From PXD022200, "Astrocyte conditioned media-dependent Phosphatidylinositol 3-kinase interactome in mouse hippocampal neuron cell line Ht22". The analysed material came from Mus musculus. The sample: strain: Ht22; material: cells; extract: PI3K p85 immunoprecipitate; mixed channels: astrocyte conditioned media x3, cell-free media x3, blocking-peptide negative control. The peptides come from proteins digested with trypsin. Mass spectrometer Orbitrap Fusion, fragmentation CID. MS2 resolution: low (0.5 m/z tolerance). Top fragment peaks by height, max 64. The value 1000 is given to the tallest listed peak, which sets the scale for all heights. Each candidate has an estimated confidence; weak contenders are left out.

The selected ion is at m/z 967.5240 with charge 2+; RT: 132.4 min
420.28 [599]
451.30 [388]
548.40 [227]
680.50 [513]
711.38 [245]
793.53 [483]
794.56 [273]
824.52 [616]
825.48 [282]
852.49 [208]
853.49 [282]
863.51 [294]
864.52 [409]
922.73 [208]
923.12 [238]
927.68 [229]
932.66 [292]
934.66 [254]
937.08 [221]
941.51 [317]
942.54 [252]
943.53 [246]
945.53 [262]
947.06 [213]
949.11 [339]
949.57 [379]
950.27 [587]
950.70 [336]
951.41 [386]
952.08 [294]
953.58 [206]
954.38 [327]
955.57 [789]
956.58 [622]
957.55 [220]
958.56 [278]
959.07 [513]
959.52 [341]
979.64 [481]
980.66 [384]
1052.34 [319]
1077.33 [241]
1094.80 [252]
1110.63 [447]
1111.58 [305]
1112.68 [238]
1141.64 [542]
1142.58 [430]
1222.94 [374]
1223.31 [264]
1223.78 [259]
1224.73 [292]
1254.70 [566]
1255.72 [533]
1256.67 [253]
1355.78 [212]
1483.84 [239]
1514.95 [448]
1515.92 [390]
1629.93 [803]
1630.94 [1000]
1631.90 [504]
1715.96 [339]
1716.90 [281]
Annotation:
ion	m/z
b1	420.28
y1	451.30
b2	548.40
y3	680.50
b3	711.38
y4	793.53
y4 M+1	794.56
b4	824.52
b4 M+1	825.48
b5	955.57
precursor-18(2+)	958.56
y5	979.64
y5 M+1	980.66
y6	1110.63
y6 M+1	1111.58
b6	1141.64
b6 M+1	1142.58
y7	1223.78
b7	1254.70
b7 M+1	1255.72
b8	1355.78
b9	1483.84
y9	1514.95
y9 M+1	1515.92
Likeliest peptide: [+304.2054]-DQYLMWLTQK[+304.2054]
Confidence in the match: 0.99
Matched intensity: 42%
Backbone bonds with an ion: 9 of 9
Protein: Phosphatidylinositol 3-kinase regulatory subunit alpha (Pik3r1, P26450)
Position in protein: 578-587
Species: Mus musculus
Order not fixed by the main ion series: none